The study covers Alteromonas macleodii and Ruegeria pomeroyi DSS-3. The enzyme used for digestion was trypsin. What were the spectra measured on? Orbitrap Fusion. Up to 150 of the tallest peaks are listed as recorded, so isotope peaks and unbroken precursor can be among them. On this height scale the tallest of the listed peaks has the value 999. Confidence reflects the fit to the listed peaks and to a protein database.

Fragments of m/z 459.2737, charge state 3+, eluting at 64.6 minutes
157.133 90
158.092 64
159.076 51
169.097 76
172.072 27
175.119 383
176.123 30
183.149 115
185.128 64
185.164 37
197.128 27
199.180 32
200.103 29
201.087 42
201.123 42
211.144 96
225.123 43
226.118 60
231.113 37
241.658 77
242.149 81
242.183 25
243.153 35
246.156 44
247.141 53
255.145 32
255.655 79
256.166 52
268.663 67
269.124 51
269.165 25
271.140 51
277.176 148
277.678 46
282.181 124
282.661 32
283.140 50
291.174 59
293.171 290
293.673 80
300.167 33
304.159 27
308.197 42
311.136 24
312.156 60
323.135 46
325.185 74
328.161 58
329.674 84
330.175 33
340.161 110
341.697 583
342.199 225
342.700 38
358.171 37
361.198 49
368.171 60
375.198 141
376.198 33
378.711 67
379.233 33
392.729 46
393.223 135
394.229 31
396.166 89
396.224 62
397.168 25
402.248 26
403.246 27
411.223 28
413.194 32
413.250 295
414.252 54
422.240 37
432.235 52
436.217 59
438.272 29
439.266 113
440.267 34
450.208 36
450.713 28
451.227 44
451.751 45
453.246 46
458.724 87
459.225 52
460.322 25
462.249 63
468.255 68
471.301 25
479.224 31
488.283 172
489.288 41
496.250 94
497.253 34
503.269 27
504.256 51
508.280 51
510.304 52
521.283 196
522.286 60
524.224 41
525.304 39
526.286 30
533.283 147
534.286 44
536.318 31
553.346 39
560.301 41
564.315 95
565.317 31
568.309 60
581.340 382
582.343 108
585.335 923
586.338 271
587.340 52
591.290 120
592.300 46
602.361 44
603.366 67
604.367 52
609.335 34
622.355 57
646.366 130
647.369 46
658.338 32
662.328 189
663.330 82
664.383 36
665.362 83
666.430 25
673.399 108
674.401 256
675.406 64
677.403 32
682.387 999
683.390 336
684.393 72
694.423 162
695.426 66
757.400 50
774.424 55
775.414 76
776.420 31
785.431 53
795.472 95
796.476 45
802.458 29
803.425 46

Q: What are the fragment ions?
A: 157.133 internal AL-CO, 158.092 y1-NH3, 169.097 internal PA, 172.072 internal GN, 175.119 y1, 176.123 y1 M+1, 183.149 internal LP-CO, 185.128 internal AL, 201.087 internal AE, 211.144 internal LP, 242.183 b2, 247.141 b5-NH3^2, 255.655 b5^2, 269.124 internal GNP, 282.181 b3-NH3, 282.661 b6-NH3^2, 283.140 internal NPA, 291.174 b6^2, 293.171 y5^2, 293.673 y5^2 M+1, 300.167 internal KGN, 304.159 y2, 308.197 internal LPP, 340.161 internal GNPA, 341.697 y6^2, 342.199 y6^2 M+1, 342.700 y6^2 M+2, 358.171 y3-NH3, 375.198 y3, 376.198 y3 M+1, 379.233 internal PALP, 396.224 b4-NH3, 411.223 internal PLAE, 413.250 b4, 414.252 b4 M+1, 488.283 y4, 489.288 y4 M+1, 510.304 b5, 553.346 a6, 564.315 b6-NH3, 565.317 b6-NH3 M+1, 568.309 y5-NH3, 581.340 b6, 582.343 b6 M+1, 585.335 y5, 586.338 y5 M+1, 587.340 y5 M+2, 664.383 y6-H2O, 665.362 y6-NH3, 666.430 a7, 677.403 b7-NH3, 682.387 y6, 683.390 y6 M+1, 684.393 y6 M+2, 694.423 b7, 695.426 b7 M+1, 795.472 y7, 796.476 y7 M+1

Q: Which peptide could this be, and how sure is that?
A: IKGNPALPPLAER (firm)

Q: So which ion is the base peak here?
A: The signal at m/z 682.387 is annotated y6: the last 6 residues (PPLAER), charge 1+.